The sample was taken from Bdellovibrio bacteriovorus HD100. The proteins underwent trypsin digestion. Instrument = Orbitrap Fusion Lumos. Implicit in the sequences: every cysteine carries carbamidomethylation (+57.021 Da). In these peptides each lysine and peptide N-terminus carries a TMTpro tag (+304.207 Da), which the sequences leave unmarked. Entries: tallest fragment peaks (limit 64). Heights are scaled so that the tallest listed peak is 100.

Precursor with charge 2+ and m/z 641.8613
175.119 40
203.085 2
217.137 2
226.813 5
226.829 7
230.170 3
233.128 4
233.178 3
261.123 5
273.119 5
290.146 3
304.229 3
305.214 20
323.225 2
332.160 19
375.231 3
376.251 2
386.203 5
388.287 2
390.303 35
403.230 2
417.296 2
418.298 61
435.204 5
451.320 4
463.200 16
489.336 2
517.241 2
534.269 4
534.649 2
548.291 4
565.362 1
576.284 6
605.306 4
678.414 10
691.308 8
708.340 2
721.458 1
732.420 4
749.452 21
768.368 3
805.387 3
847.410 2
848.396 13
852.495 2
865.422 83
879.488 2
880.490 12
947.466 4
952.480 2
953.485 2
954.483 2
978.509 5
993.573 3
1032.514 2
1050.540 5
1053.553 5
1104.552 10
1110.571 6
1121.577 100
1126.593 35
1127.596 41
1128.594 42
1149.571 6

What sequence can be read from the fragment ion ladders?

Precursor m/z = 641.8613, charge = 2+, neutral mass = 1281.708 Da.

y ladder from the C-terminus, baseline water + proton = 19.018:
y1 175.119: +156.101 = R
y2 290.146: +115.027 = D
y3 403.230: +113.084 = L/I
y4 534.269: +131.039 = M
y5 605.306: +71.037 = A
y6 768.368: +163.062 = Y
y7 865.422: +97.054 = P
From the last y ion to the intact peptide (MH+): 417.29 = L/I with the terminal +304.21

From a start of one proton (1.007), the b ions read from the N-terminal end:
b1 418.298: +417.291 = L/I with the terminal +304.21
b3 678.414: +260.116 = perhaps L/I + M(+15.99), or P + Y (order unknown)
b4 749.452: +71.038 = A
b5 880.490: +131.038 = M
b6 993.573: +113.083 = L/I
From: last b ion; to: whole peptide (MH+ - H2O); difference: 271.13 = perhaps D + R (order unknown)

Result: IPYAMIDR, 1281.708 Da (calculated). Note that the steps do not separate L from I.

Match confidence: 0.99
What each peak is: 175.12 [y1]; 203.09 [int AM]; 233.13 [int PY-28]; 261.12 [int PY]; 273.12 [y2-17]; 290.15 [y2]; 305.21 [intact tag]; 332.16 [int PYA]; 386.20 [y3-17]; 390.30 [a1]; 403.23 [y3]; 418.30 [b1]; 463.20 [int PYAM]; 517.24 [y4-17]; 534.27 [y4]; 576.28 [int PYAMI]; 605.31 [y5]; 678.41 [b3]; 691.31 [int PYAMID]; 721.46 [a4]; 749.45 [b4]; 768.37 [y6]; 847.41 [y7-18]; 848.40 [y7-17]; 852.50 [a5]; 865.42 [y7]; 880.49 [b5]; 993.57 [b6]